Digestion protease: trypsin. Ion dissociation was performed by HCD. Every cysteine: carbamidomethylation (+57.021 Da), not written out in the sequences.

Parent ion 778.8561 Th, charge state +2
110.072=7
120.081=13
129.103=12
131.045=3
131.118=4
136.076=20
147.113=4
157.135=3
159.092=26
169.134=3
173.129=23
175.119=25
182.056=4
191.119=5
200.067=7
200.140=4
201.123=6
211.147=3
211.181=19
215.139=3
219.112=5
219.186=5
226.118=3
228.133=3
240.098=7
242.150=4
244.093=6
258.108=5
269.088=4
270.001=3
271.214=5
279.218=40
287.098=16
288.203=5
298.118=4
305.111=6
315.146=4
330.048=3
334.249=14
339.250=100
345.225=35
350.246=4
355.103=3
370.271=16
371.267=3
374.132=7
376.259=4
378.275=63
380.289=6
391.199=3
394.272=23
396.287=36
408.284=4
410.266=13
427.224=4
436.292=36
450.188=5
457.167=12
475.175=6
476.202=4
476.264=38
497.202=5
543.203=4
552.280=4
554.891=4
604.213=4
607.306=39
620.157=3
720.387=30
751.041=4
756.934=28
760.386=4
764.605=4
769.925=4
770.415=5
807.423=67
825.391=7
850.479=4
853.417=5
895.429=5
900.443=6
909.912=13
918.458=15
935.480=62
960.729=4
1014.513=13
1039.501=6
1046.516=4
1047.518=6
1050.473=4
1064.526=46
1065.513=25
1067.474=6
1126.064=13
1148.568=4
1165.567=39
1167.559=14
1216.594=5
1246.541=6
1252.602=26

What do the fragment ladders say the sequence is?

The precursor has m/z 778.8561 and charge 2+, which gives a neutral mass of 1555.698 Da.

y ladder from the C-terminus, baseline water + proton = 19.018:
y1 175.119: +156.101 = R
y2 288.203: +113.084 = L/I
y3 345.225: +57.022 = G
y4 476.264: +131.039 = M
y5 607.306: +131.042 = M
y6 720.387: +113.081 = L/I
y7 807.423: +87.036 = S
y8 935.480: +128.057 = Q
y9 1064.526: +129.046 = E
y10 1165.567: +101.041 = T
y11 1252.602: +87.035 = S
From: last y ion; to: whole peptide (MH+); difference: 304.10 = a stretch of undetermined residues

From a start of one proton (1.007), the b ions read from the N-terminal end:
b1 131.045: +130.038 = S with the terminal +43.01
b3 305.111: +174.066 = tentatively S + S

Partial sequence: [Carbamyl]-S<174.066>STEQSLMMGLR. Any L could be I.

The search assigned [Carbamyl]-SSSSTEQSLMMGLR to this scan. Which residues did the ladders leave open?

SS accounts for the 174.066 gap (calc. 174.064).
Calculated mass 1555.697 Da; observed 1555.698 Da.

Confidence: very high
Fragment annotation: 131.045 is b1+, 175.119 is y1+, 200.067 is b2-H2O+, 287.098 is b3-H2O+, 288.203 is y2+, 305.111 is b3+, 345.225 is y3+, 374.132 is b4-H2O+, 475.175 is b5-H2O+, 476.264 is y4+, 607.306 is y5+, 720.387 is y6+, 807.423 is y7+, 918.458 is y8-NH3+, 935.480 is y8+, 1046.516 is y9-H2O+, 1064.526 is y9+, 1165.567 is y10+, 1252.602 is y11+